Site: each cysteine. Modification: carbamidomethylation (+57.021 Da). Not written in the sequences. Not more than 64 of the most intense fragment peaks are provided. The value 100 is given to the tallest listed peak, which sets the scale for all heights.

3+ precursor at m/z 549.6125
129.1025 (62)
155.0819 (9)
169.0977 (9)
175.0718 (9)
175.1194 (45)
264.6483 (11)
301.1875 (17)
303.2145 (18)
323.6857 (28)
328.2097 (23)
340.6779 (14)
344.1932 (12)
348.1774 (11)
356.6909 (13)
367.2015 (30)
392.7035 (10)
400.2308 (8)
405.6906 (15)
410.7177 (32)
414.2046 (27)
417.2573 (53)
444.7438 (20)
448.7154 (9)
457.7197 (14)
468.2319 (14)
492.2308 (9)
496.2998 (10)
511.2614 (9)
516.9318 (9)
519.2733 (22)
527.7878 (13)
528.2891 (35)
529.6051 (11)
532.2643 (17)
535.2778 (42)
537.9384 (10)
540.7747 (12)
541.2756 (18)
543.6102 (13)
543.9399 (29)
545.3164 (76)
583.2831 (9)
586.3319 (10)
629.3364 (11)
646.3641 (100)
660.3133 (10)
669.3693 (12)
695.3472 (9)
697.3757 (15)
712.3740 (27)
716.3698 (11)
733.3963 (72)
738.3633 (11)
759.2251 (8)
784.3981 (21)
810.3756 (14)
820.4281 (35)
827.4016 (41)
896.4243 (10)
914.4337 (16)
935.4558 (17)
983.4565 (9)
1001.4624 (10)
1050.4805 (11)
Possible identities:
1. [Carbamyl]-KRPATDDSSTQNKR (0.99)
PTMs: carbamylation on the N-terminus | Calculated monoisotopic mass: 1645.8132 Da | Share of listed intensity explained: 71% | From protein: Cyclin-dependent kinase inhibitor 1B (CDKN1B, P46527) | Species: Homo sapiens | Neutral mass: 1645.816 Da | Residues whose order the peaks leave open: P3-A4
Annotation: y5 646.3641; y4 545.3164; y6 733.3963; y3 417.2573; y1 175.1194; b7 827.4016; y4-NH3 528.2891; y7 820.4281; y7++ 410.7177; y6++ 367.2015; p-NH3+++ 543.9399; y5++ 323.6857; b7++ 414.2046; b6 712.3740; b2 328.2097; y2 303.2145; y8 935.4558; b8 914.4337; b7-NH3++ 405.6906; y8++ 468.2319; b8++ 457.7197; b7-NH3 810.3756; b6++ 356.6909; p-H2O+++ 543.6102; y4-NH3++ 264.6483; y9 1050.4805; b6-NH3++ 348.1774; y5-NH3 629.3364; y13++ 738.3633; y6-NH3 716.3698; b4 496.2998; b8-H2O 896.4243; b9 1001.4624; y12++ 660.3133; b9-H2O 983.4565; b8-H2O++ 448.7154; PA internal 169.0977; b6-NH3 695.3472; b9-H2O++ 492.2308; SS internal 175.0718; y3-NH3 400.2308

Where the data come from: Sample from Homo sapiens. The sample: clinical group: histologically normal; time: adult; material: natural killer cells; extract: basic reversed-phase peptide fractionation; method: basic reversed-phase fractionation, LTQ Orbitrap Elite; fraction: 05. The peptides result from digestion with trypsin. Note that fragmentation was by HCD.